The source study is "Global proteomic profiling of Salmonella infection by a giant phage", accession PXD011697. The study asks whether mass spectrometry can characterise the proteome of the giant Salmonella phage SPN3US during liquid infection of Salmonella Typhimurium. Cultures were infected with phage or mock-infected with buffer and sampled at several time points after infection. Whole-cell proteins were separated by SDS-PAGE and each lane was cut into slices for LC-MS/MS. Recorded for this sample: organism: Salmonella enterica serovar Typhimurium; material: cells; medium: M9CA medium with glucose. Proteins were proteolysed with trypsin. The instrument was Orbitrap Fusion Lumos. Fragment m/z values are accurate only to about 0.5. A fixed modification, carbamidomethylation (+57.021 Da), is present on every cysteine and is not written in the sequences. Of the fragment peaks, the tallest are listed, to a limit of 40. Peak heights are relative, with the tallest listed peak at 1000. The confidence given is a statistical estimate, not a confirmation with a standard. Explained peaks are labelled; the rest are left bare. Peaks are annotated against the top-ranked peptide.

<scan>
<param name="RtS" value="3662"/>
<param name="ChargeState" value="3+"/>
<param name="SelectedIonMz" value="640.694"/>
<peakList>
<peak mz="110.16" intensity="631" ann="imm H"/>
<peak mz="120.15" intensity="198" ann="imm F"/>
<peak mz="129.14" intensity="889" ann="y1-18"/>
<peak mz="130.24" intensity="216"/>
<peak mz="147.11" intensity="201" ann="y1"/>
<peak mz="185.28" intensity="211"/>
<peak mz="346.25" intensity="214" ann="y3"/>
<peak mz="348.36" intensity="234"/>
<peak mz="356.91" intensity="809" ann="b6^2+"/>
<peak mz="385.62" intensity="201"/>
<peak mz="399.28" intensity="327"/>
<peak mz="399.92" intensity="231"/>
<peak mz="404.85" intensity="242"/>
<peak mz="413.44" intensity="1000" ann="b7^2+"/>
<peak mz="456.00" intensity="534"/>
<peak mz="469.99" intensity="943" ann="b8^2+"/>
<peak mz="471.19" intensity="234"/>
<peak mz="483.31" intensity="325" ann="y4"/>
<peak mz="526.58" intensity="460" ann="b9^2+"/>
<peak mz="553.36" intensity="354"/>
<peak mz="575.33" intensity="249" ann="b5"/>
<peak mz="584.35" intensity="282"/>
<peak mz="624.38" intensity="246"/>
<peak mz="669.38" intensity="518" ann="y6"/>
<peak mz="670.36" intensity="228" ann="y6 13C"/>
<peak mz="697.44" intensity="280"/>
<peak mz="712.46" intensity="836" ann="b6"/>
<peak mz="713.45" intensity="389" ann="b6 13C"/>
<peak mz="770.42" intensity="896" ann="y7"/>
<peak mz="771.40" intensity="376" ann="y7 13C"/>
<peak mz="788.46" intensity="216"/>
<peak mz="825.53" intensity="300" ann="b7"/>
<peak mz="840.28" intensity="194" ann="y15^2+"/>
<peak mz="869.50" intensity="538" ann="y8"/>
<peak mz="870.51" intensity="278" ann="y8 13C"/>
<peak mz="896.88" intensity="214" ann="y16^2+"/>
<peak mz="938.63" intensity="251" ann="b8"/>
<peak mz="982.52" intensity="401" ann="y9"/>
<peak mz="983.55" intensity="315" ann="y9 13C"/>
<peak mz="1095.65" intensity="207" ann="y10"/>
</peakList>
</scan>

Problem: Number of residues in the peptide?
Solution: 17 residues in total.

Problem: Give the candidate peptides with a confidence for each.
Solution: KLGFEHLLLVTGEHQAK
Estimated confidence: 99%

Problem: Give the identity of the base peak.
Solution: m/z 413.44: b7^2+, the first 7 residues (KLGFEHL), charge 2+.